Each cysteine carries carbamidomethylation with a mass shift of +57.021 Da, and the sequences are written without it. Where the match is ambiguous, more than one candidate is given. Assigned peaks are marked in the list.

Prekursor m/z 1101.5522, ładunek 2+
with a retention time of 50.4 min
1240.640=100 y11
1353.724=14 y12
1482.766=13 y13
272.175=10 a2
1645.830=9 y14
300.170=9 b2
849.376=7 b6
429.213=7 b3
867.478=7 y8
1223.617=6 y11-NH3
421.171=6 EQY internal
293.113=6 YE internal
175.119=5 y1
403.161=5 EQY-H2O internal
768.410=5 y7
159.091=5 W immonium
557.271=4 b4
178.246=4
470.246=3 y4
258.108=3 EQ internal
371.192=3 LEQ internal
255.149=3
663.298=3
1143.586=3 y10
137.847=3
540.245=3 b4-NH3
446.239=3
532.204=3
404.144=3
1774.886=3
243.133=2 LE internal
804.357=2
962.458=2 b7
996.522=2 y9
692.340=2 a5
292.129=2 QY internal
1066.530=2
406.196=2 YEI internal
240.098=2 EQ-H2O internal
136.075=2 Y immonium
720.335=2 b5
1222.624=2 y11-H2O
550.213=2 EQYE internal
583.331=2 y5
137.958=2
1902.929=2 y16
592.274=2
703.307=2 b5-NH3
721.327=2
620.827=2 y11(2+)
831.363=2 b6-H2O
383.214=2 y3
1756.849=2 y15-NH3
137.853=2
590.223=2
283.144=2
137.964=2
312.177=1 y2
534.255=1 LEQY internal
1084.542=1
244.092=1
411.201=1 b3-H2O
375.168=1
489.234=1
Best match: WLEQYEIPFEVNALSAHR, probability 99%
Mods: none; Matched intensity: 86%; Backbone bonds with an ion: 15 of 17; From protein: N5-carboxyaminoimidazole ribonucleotide mutase (purE, A0A2M8TVV9); Position in protein: 24-41; Species: Prevotella intermedia; Neutral mass: 2201.090 Da

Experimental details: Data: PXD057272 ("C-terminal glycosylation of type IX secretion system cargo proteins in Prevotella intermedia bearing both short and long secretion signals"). The material is from Prevotella intermedia ATCC 25611 = DSM 20706. Experimental condition: strain: ATCC 25611; medium: brain-heart infusion and tryptic soy broth with hemin, vitamin K and cysteine; time: 24 h growth. Cleaved with trypsin. Instrument: Orbitrap Fusion Lumos, HCD.